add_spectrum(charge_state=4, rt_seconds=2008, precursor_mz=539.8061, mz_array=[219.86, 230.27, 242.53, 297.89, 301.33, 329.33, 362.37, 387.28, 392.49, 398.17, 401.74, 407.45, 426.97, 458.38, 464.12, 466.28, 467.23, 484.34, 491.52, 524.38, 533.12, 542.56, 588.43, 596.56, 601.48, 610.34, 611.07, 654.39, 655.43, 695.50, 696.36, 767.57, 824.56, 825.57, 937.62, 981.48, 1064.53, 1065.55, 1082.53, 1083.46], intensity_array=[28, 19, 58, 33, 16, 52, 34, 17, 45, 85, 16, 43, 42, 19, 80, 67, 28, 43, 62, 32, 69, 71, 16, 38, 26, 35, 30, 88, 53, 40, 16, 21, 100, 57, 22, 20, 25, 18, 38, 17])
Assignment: (tmt)-VHQEEETHLGILGPVIR 99%
Modified residues: a TMT 6/10/11-plex tag on the N-terminus
Formula: C93[13C]4H159N26[15N]O28
Calculated monoisotopic mass: 2155.1952 Da
Matched intensity: 63%
Organism: Mus musculus
Precursor neutral mass: 2155.195 Da
Stretches of unproven order: L12-G13, V15-R17
Peaks accounted for: [(297.89, "b3^2"), (301.33, "a1"), (329.33, "b1"), (362.37, "b4^2"), (387.28, "y3"), (407.45, "b8^3"), (426.97, "b5^2"), (464.12, "b10^3"), (466.28, "b2"), (467.23, "b2 isotope"), (484.34, "y4"), (491.52, "b6^2"), (588.43, "y11^2"), (601.48, "b8-18^2"), (610.34, "b8^2 or y16^3"), (654.39, "y6"), (695.50, "b10^2"), (767.57, "y7"), (824.56, "y8"), (825.57, "y8 isotope"), (937.62, "y9"), (981.48, "b6"), (1064.53, "b7-18"), (1082.53, "b7"), (1083.46, "b7 isotope")]

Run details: The sample was sourced from Mus musculus. The protease here was trypsin. Acquisition instrument: Orbitrap Eclipse. The fragment scans are low resolution (about ±0.5 m/z).